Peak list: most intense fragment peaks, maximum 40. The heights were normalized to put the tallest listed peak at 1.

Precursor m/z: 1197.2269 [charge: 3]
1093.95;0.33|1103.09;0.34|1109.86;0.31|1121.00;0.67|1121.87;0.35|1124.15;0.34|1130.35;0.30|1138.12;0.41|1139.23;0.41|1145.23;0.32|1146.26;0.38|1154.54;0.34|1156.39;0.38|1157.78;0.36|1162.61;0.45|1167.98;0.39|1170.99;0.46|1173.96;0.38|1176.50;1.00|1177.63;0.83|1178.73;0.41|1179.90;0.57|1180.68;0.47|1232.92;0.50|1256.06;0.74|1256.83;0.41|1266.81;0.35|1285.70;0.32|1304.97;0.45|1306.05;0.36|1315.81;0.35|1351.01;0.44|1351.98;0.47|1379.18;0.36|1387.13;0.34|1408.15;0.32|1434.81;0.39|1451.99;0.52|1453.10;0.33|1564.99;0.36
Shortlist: no peptide assigned
Observed mass: 3588.659 Da

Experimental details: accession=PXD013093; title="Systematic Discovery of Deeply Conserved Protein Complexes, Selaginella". Sample organism: Selaginella moellendorffii. The sample: run type: fraction series; material: green tissue; extract: native protein extract, size exclusion chromatography; fraction: SEC fraction 20. Proteolysis was carried out with trypsin. Which instrument? Orbitrap Fusion Lumos. MS2 resolution: low (0.5 m/z tolerance).